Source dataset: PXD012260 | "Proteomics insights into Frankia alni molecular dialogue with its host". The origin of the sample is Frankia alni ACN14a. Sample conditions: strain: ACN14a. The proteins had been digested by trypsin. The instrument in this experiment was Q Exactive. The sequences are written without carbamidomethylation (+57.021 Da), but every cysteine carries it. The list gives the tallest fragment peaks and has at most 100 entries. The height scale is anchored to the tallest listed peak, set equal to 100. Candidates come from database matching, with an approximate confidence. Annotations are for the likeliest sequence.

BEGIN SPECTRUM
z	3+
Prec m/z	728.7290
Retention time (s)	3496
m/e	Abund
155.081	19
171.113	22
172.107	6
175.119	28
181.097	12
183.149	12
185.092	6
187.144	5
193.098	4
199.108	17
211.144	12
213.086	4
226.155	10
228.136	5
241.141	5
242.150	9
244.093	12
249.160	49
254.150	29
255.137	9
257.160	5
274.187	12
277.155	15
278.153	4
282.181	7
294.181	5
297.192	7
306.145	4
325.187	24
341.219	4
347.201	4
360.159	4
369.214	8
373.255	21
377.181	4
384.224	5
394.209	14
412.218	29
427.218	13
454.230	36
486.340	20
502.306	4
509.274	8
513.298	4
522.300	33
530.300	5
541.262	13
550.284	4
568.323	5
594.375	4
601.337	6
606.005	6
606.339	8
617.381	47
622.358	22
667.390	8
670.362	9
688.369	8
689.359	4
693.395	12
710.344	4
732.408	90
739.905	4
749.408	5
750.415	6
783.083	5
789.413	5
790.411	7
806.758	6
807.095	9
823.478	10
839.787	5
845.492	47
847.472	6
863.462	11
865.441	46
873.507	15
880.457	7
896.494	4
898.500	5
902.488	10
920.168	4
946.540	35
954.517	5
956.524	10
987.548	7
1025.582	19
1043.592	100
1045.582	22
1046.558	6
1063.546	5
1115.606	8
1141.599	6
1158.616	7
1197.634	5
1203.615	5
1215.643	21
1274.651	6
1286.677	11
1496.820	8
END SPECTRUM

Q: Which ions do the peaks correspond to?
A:
175.119,y1 +R
274.187,y2 +V
373.255,y3 +V
486.340,y4 +I
617.381,y5 +M
732.408,y6 +D
845.492,y7 +I
946.540,y8 +T
1043.592,y9 +P
522.300,y9 2+
1158.616,y10 +D
1215.643,y11 +G
1286.677,y12 +A
1496.820,y14 +PL
954.517,y19 2+
277.155,b2 +LY
530.300,b5 +PGV
601.337,b6 +A
688.369,b7 +S
898.500,b9 +PL
1141.599,b12 +AGD
257.160,y2-NH3
1025.582,y9-H2O
513.298,y9-H2O 2+
1197.634,y11-H2O
739.905,y14-H2O 2+
670.362,b7-H2O
249.160,a2
502.306,a5
155.081,int PG
171.113,int VA
181.097,int PT-H2O
183.149,int PL-CO
185.092,int SP
199.108,int PT
211.144,int PL
213.086,int DP
228.136,int GVA
242.150,int LAG
244.093,int AGD
254.150,int PGV
282.181,int PLA
325.187,int PGVA
360.159,int IDM
369.214,int ASPL
412.218,int PGVAS
427.218,int DPTI
454.230,int PLAGD
509.274,int PGVASP

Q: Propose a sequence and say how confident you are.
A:
  LYPGVASPLAGDPTIDMIVVR (confident)

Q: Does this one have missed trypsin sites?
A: No.

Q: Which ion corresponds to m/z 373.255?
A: Assignment for m/z 373.255: y3, i.e. the last 3 residues (VVR), charge 1+.

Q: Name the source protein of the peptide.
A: Beta-Isopropylmalate dehydrogenase (leuB, Q0RDJ4), residues 97 to 117.

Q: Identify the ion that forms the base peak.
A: At m/z 1043.592 the ion is y9, which denotes the last 9 residues (PTIDMIVVR), charge 1+.